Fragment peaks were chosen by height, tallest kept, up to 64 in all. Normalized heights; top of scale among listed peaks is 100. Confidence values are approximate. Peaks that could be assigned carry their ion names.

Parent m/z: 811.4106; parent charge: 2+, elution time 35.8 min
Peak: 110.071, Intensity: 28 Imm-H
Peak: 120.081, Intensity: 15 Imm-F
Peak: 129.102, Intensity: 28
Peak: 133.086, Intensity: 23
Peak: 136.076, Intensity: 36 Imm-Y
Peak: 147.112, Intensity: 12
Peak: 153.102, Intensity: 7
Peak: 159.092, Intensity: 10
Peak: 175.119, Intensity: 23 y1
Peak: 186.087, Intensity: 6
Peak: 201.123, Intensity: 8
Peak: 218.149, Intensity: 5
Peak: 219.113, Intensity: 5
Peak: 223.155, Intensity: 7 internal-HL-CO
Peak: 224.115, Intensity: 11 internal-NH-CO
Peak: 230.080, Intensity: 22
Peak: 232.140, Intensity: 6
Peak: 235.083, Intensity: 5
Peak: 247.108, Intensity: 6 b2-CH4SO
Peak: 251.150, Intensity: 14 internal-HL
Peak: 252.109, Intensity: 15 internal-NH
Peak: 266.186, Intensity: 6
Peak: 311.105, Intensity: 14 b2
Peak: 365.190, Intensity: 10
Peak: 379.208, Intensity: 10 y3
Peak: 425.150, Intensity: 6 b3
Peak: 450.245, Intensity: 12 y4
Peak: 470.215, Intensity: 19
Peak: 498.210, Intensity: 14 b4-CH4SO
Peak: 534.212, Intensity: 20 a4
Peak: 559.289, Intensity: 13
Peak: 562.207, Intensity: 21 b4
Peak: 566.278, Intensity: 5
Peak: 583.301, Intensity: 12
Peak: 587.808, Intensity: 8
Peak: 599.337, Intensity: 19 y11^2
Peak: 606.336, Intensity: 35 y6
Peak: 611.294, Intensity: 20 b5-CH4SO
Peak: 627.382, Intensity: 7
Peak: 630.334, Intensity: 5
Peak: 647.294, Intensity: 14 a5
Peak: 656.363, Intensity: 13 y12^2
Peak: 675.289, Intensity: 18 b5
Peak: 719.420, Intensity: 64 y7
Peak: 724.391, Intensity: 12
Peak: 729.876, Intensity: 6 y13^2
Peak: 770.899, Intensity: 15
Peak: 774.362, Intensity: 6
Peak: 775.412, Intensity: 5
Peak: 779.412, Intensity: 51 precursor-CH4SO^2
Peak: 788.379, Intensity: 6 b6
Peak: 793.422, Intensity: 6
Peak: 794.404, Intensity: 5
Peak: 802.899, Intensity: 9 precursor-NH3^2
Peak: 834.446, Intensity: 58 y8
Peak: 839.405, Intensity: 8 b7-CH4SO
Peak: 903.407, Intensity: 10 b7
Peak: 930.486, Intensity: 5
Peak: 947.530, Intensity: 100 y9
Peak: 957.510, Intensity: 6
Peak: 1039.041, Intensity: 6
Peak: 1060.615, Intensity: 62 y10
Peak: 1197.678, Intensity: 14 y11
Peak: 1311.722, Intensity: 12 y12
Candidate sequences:
- YM(ox)NHLIDIGVAGFR, near certain
Modifications: oxidation on M2
Chemical formula: C73H112N20O20S
Theoretical neutral mass: 1620.8082 Da
Explained intensity: 73%

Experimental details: Sample origin: Homo sapiens. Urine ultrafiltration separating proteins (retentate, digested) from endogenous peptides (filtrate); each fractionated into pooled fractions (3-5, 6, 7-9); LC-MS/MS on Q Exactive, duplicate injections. Ions fragmented via HCD.